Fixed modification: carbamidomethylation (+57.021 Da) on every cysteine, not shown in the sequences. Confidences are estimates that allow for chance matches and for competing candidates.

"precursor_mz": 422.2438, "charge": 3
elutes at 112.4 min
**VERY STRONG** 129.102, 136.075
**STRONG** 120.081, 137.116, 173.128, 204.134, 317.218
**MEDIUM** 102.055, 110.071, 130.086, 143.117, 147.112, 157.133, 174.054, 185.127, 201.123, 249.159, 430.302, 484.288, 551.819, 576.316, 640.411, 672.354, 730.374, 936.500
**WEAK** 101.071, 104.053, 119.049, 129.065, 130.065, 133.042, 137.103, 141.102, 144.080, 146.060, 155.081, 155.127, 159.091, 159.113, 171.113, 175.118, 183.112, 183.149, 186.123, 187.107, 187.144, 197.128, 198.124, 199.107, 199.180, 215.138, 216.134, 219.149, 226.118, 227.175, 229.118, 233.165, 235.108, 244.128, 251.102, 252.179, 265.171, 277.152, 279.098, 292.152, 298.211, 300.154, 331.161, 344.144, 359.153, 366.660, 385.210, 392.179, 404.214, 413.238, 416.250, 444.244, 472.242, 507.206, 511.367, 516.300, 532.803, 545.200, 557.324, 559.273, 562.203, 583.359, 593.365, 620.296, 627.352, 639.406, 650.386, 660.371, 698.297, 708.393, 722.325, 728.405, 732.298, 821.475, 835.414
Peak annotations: 129.10: y1-H2O, 130.09: y1-NH3, 136.08: imm(Y), 147.11: y1, 159.11: y3(2+), 173.13: a2, 183.11: b2-H2O, 186.12: y2-H2O, 187.11: y2-NH3, 201.12: b2, 204.13: y2, 317.22: y3, 331.16: internal-SKD, 344.14: internal-DID, 392.18: internal-IDY, 416.25: a4, 430.30: y4, 444.24: b4, 472.24: internal-KDID, 507.21: internal-DIDY, 532.80: y9(2+), 557.32: b5, 576.32: y10(2+), 593.37: y5, 672.35: b6, 708.39: y6, 821.48: y7, 835.41: b7, 936.50: y8
Best candidate: LSKDIDYLIGK
Assignment confidence: confident
Next best: n/a
Chemical formula: C58H97N13O18
Matched intensity: 49%
Backbone bonds with an ion: 10 of 10
Protein match: E3 ubiquitin-protein ligase TRIM36 (TRIM36, Q9NQ86)
Location: 260-270
Observed mass: 1263.710 Da

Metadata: The sample originates from Homo sapiens. Conditions of this sample: material: prostate tissue (FFPE radical prostatectomy); extract: whole cell protein extract, SAX fractionated; method: Super-SILAC spike-in reference, Q Exactive. The protease here was trypsin. Precursors were fragmented using HCD.